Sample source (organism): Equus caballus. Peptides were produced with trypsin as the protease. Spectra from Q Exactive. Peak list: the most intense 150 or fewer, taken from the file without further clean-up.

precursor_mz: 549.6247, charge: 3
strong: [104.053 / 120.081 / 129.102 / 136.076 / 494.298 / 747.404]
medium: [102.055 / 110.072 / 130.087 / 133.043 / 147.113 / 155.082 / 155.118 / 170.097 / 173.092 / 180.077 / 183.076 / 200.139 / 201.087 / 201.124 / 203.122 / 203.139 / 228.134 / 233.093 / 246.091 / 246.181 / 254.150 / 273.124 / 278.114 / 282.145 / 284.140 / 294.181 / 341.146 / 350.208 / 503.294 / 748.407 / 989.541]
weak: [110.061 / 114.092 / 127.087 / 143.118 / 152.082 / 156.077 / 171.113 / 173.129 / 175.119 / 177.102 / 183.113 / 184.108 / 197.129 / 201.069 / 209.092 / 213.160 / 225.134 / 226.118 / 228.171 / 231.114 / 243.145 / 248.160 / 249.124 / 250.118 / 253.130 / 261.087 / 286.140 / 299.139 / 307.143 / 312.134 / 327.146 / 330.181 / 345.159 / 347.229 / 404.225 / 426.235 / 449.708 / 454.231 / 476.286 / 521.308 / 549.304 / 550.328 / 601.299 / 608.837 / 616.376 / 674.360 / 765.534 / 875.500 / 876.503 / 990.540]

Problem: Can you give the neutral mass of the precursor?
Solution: The m/z less the proton mass (1.00728), all multiplied by 3, is 1645.852 Da.

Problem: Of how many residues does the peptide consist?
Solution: 14 residues long.

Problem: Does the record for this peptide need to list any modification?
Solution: No, none to report.

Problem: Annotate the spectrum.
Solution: 102.06 (a1), 104.05 (Imm-M), 120.08 (Imm-F), 129.10 (y1-H2O), 130.09 (y1-NH3), 147.11 (y1), 173.09 (a2), 183.08 (b2-H2O), 201.09 (b2), 282.15 (b3-H2O), 294.18 (y2), 341.15 (internal PEN), 345.16 (internal VMN), 454.23 (internal PENL), 503.29 (y4-H2O), 521.31 (y4), 601.30 (internal PENLF), 608.84 (y10²⁺), 674.36 (y11²⁺), 747.40 (y6), 748.41 (y6 isotope), 875.50 (y7), 876.50 (y7 isotope), 989.54 (y8), 990.54 (y8 isotope)

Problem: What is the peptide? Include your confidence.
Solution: EAVMNINKPENLFK (almost certain, 99%)

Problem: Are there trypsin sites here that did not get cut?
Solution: None present.

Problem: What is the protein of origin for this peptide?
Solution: Vitamin K-dependent protein S (PROS1, A0A3Q2HAN3), residues 639 to 652.

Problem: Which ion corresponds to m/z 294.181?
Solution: m/z 294.181, ion y2, the last 2 residues (FK), charge 1+.